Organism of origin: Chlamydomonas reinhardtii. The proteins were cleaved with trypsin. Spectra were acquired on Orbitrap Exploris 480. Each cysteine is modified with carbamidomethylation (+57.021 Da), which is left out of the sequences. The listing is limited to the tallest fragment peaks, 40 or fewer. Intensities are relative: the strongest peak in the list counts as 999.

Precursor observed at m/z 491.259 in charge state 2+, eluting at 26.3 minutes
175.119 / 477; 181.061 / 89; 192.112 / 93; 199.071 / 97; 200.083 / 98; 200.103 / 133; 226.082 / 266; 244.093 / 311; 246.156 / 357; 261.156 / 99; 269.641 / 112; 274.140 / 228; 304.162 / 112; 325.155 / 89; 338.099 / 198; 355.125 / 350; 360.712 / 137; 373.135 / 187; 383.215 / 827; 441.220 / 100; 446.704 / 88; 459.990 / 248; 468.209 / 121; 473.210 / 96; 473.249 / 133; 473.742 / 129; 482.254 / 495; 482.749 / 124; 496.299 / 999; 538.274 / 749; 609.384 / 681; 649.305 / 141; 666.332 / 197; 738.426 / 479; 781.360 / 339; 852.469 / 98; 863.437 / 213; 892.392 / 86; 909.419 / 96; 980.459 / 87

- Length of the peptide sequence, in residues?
  The peptide has 8 residues.

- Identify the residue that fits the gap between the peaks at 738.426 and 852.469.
  Subtraction gives 114.043, which matches the residue mass of asparagine (N) (114.043).

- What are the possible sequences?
  ENELLHAR
Posterior probability: 99%

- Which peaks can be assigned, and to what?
  496.30: y4, 383.22: y3, 609.38: y5, 482.25: precursor-H2O 2+, 738.43: y6, 175.12: y1, 246.16: y2, 355.13: b3-H2O, 244.09: b2, 226.08: b2-H2O, 373.14: b3, 360.71: y6-H2O 2+, 482.75: precursor-NH3 2+, 468.21: b4-H2O, 852.47: y7

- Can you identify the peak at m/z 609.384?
  m/z 609.384, ion y5, the last 5 residues (LLHAR), charge 1+.

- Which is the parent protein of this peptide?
  Chlorophyll a-b binding protein, chloroplastic (lhcb5, Q9FEK6), residues 102 to 109.

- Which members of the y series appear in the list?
  y1, y2, y3, y4, y5, y6 and y7.

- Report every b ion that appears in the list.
  b2 and b3.